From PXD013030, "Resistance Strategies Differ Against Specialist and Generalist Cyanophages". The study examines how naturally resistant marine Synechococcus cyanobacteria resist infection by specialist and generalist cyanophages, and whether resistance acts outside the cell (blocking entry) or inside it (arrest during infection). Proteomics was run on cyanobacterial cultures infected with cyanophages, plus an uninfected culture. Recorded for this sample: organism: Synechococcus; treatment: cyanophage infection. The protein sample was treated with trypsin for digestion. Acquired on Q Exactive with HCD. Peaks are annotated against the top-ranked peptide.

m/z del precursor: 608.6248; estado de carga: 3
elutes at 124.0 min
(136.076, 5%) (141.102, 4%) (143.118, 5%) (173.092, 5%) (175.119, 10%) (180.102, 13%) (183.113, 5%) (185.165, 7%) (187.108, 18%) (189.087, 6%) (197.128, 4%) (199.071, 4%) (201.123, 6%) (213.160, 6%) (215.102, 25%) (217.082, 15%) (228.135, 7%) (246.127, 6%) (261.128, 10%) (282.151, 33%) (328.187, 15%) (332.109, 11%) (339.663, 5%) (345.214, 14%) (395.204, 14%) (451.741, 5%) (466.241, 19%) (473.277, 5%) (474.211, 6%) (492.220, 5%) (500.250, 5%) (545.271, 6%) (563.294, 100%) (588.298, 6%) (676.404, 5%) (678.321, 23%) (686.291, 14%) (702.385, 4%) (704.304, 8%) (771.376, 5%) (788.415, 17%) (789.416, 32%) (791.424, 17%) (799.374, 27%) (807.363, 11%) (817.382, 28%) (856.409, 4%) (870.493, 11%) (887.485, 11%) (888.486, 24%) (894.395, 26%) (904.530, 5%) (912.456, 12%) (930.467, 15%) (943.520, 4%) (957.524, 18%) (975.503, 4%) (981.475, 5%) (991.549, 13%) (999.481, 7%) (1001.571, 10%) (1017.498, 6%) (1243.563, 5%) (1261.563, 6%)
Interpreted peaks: 175.119 = y1 +R; 395.204 = y3 +GY; 466.241 = y4 +A; 563.294 = y5 +P; 282.151 = y5²⁺; 678.321 = y6 +D; 339.663 = y6²⁺; 807.363 = y7 +E; 894.395 = y8 +S; 492.220 = b5; 704.304 = b7 +PD; 817.382 = b8 +I; 930.467 = b9 +L; 1017.498 = b10 +S; 1261.563 = b12 +ED; 474.211 = b5-H2O; 686.291 = b7-H2O; 799.374 = b8-H2O; 912.456 = b9-H2O; 999.481 = b10-H2O; 500.250 = b10-H2O²⁺; 1243.563 = b12-H2O; 173.092 = a2; 183.113 = LS-H2O internal; 189.087 = SE-CO internal; 199.071 = SE-H2O internal; 201.123 = LS internal; 217.082 = SE internal; 332.109 = SED internal; 136.076 = immonium Y
Proposed peptide: EAGPHPDILSEDPAGYR [high, 99%]
Modified residues: none; Formula: C79H118N22O28; Calculated mass: 1822.8486 Da; Precursor error: +2.2 ppm; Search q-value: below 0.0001; Neutral mass: 1822.853 Da